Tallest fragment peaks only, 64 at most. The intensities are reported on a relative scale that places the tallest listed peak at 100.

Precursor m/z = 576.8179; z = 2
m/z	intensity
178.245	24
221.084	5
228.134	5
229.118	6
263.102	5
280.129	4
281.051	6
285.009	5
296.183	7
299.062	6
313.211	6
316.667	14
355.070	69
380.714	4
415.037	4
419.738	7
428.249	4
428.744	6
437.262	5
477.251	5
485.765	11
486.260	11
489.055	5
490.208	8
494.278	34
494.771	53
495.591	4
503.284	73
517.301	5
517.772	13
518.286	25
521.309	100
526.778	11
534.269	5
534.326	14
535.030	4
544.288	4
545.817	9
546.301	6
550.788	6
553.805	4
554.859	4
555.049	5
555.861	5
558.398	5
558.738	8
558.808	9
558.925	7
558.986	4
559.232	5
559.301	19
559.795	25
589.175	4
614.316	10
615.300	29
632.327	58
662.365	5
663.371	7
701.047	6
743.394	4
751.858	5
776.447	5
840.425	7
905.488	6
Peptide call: RRFGDKLNF (99%)
Mods: none | Calculated monoisotopic mass: 1151.6200 Da | Mass error: +1.1 ppm | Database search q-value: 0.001 | Source protein: Phorbol-12-myristate-13-acetate-induced protein 1 (PMAIP1, Q13794) | Organism: Homo sapiens | Neutral mass: 1151.621 Da
Fragment assignments: {"521.31": "y4", "632.33": "b5", "494.28": "b8²⁺", "615.30": "b5-NH3", "316.67": "b5²⁺", "485.77": "b8-NH3²⁺", "614.32": "b5-H2O", "296.18": "b2-NH3", "840.43": "y7", "428.74": "b7-NH3²⁺", "313.21": "b2", "263.10": "y2-NH3", "517.30": "b4", "743.39": "b6-NH3", "428.25": "b7-H2O²⁺", "380.71": "b6²⁺", "280.13": "y2"}

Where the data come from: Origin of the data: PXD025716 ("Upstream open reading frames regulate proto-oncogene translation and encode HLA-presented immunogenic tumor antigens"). The sample material stems from Homo sapiens. Experimental condition: material: CD34-enriched hematopoietic progenitor cells from mobilized blood; clinical group: benign (no hematological malignancy); extract: HLA class I peptides (W6/32 immunoaffinity); method: nano-LC-MS/MS, Orbitrap Fusion Lumos, CID, positive. The peptides were analyzed without enzymatic digestion. Ion dissociation was performed by CID.